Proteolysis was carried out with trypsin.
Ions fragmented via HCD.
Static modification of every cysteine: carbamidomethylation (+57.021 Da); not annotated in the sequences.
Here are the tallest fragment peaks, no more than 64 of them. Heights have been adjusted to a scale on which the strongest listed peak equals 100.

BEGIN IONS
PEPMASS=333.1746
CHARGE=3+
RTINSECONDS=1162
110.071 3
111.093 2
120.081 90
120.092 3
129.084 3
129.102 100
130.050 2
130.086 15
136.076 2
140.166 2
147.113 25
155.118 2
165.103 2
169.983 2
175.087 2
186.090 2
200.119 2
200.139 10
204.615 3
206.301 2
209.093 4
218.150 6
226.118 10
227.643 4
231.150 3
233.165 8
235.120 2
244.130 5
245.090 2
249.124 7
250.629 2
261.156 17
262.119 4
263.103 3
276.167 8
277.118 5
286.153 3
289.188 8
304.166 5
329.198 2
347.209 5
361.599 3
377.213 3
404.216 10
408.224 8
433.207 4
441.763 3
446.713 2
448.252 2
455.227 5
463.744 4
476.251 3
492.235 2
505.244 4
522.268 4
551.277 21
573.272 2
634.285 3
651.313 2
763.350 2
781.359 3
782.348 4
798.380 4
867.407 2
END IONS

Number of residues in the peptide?
The peptide has 8 residues.

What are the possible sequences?
AKFENFNK
Reliability: 99%

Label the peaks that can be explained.
129.102 [y1-18], 120.081 [imm F], 147.113 [y1], 261.156 [y2], 130.086 [y1-17], 200.139 [b2], 408.224 [y3], 249.124 [FE-28 internal], 244.130 [y2-17], 277.118 [FE internal], 455.227 [y7-17(2+)], 347.209 [b3], 798.380 [y6], 262.119 [NF internal], 505.244 [y4-17], 463.744 [y7(2+)], 522.268 [y4], 634.285 [y5-17], 781.359 [y6-17], 476.251 [b4], 204.615 [y3(2+)], 651.313 [y5], 573.272 [b5-17], 165.103 [b3-18(2+)], 329.198 [b3-18]